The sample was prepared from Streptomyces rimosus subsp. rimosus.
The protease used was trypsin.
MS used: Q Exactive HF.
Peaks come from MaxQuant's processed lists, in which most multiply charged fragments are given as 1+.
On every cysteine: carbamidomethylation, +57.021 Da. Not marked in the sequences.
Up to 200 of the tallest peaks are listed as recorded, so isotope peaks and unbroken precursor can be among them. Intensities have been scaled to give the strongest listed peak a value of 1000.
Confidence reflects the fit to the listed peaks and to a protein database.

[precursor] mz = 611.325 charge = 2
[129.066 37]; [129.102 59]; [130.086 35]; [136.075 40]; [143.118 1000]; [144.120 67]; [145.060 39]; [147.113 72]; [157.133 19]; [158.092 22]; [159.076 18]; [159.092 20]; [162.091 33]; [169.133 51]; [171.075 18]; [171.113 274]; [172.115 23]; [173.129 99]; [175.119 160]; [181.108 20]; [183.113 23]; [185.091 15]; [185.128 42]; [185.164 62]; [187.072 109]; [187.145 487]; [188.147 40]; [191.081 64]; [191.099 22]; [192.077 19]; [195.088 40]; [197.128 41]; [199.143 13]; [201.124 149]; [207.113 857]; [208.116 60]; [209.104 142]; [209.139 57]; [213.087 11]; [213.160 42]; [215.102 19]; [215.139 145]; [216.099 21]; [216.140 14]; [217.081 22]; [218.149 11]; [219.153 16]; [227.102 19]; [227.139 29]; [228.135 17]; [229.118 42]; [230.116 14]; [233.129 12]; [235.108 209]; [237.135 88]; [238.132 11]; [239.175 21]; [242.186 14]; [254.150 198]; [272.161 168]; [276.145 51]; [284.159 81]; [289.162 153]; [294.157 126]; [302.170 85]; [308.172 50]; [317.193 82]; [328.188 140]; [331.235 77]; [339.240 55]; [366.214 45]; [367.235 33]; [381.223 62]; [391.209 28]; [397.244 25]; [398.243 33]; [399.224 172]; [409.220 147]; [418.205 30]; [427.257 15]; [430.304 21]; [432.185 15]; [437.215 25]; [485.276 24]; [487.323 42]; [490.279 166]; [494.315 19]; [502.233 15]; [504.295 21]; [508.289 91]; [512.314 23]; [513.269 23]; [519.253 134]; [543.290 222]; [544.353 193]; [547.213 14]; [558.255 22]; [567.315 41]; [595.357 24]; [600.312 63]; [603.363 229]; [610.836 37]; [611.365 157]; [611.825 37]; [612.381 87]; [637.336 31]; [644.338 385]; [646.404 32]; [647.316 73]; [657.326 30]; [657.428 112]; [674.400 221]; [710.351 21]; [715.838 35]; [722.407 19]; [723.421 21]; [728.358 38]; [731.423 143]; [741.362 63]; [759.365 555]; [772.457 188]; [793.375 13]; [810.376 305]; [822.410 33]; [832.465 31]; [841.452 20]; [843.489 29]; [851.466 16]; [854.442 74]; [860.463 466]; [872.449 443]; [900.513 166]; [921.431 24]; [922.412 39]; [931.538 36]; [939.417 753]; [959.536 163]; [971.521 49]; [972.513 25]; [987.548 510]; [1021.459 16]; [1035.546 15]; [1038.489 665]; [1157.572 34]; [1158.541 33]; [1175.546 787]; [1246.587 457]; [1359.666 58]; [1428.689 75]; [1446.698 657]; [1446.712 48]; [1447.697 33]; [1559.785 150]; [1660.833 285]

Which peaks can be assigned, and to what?
y(1) at 147.113, y(3) at 331.235, y(4) at 430.304, y(5) at 487.323, y(6) at 544.353, y(7) at 657.428, y(8) at 772.457, y(9) at 843.489, y(10) at 900.513, y(11) at 987.548, b(2) at 235.108, y(1)-H2O at 129.102, y(1)-NH3 at 130.086, y(2)-H2O at 242.186, y(11)-H2O++ at 485.276, b(5)-H2O at 432.185, b(6)-H2O at 547.213, a(2) at 207.113, a(2) iso1 at 208.116

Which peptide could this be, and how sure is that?
1) SFSGADLGGVAIK: 0.99

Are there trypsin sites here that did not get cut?
There are none.

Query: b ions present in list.
b2.